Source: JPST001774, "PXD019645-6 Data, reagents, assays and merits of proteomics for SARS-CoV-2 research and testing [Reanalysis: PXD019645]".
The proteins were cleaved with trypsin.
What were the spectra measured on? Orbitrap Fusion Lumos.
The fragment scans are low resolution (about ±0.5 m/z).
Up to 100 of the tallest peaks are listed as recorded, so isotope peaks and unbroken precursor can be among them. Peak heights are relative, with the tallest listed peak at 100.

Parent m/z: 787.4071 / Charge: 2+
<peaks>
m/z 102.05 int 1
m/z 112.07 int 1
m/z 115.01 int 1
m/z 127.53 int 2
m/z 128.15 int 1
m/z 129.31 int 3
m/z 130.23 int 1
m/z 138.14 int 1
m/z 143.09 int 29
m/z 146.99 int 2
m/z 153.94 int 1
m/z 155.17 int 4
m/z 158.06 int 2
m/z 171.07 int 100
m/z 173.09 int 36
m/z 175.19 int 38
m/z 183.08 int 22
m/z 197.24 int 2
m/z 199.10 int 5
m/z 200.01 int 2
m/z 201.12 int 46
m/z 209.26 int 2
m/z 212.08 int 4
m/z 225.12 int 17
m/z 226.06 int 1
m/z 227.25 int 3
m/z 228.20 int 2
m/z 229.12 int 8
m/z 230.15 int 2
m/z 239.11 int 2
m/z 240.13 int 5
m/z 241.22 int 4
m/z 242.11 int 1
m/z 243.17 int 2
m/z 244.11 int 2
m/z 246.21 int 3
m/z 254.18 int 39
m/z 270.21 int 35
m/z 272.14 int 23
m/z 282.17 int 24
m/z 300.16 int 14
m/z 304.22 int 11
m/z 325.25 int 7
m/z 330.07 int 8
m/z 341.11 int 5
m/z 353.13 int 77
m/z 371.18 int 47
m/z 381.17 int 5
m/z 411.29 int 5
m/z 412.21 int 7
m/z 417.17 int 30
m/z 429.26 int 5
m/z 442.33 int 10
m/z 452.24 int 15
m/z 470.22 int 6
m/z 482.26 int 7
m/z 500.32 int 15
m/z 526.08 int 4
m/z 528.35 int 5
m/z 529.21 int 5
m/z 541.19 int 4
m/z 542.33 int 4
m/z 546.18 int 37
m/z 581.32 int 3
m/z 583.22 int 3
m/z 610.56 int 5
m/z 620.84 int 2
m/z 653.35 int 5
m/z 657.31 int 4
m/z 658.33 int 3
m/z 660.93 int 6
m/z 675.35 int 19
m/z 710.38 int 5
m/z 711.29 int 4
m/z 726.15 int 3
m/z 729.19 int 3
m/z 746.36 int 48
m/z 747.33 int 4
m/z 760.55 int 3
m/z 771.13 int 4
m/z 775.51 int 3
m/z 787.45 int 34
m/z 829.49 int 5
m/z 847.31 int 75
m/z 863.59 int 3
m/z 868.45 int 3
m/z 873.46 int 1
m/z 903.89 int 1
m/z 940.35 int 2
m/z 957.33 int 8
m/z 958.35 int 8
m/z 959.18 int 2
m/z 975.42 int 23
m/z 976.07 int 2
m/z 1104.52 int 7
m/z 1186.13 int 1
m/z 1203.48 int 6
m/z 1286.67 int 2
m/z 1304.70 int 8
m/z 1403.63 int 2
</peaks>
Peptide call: EQLVAAVEDTTLER
Match confidence: 0.95
Could also be: n/a
Modifications: none; Theoretical neutral mass: 1572.7995 Da; Precursor mass error: +0.1 ppm; Cleavages seen: 7 of 13; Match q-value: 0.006; Neutral mass: 1572.800 Da; Residues whose order the peaks leave open: E1-L3, A6-V7, E8-T11
Assigned peaks: y1-NH3 = 158.06 | y1 = 175.19 | b2-H2O = 240.13 | y2 = 304.22 | b3-H2O = 353.13 | b3 = 371.18 | y3 = 417.17 | a4 = 442.33 | b4-H2O = 452.24 | b4 = 470.22 | y4-H2O = 500.32 | b5 = 541.19 | y7 = 863.59 | y10 = 1104.52